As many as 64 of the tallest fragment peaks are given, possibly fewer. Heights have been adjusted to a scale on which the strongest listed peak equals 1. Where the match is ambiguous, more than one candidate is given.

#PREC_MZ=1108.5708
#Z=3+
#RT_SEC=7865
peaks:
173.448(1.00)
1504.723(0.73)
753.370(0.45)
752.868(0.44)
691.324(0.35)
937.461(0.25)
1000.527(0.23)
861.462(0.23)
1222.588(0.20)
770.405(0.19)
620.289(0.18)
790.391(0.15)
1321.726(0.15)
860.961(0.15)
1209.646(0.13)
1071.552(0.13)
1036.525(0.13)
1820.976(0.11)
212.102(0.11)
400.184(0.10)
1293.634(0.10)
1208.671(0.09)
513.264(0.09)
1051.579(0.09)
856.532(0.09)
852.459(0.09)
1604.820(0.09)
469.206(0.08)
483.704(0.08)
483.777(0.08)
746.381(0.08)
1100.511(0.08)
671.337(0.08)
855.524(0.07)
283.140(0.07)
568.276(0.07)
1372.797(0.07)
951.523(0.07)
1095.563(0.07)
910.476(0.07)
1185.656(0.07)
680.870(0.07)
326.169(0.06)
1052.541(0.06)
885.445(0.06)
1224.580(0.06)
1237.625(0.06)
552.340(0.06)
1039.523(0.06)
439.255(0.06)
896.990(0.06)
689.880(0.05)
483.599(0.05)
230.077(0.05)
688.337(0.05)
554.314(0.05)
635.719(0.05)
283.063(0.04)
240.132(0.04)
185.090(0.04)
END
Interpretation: VKEAGPSTPVEILGLNDVPNAGEVFVATENEK
Estimated confidence: strong
Modifications: none
Formula: C146H235N37O51
Precursor mass error: -0.8 ppm
Matched intensity: 62%
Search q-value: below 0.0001
Assigned peaks:
620.289	y5
691.324	y6
790.391	y7
937.461	y8
1036.525	y9
1222.588	y11
1293.634	y12
1504.723	y14
752.868	y14²⁺
770.405	b8
1095.563	b11
1208.671	b12
1321.726	b13
689.880	b14²⁺
860.961	b17²⁺
910.476	b18²⁺
1051.579	b21²⁺
753.370	b8-NH3
680.870	b14-H2O²⁺
852.459	b17-NH3²⁺
1071.552	b22-NH3²⁺
185.090	int PS
212.102	int PN
230.077	int ND
283.140	int PNA
326.169	int PVE
400.184	int GLND
439.255	int PVEI
469.206	int PNAGE
552.340	int PVEIL
568.276	int PNAGEV
861.462	b17²⁺ iso1

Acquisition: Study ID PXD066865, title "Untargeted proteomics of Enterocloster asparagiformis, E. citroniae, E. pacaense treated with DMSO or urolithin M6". Conditions of this sample: material: cell lysate; treatment: vehicle (DMSO); time: 4 h. The proteins had been digested by trypsin. MS instrument: Orbitrap Fusion.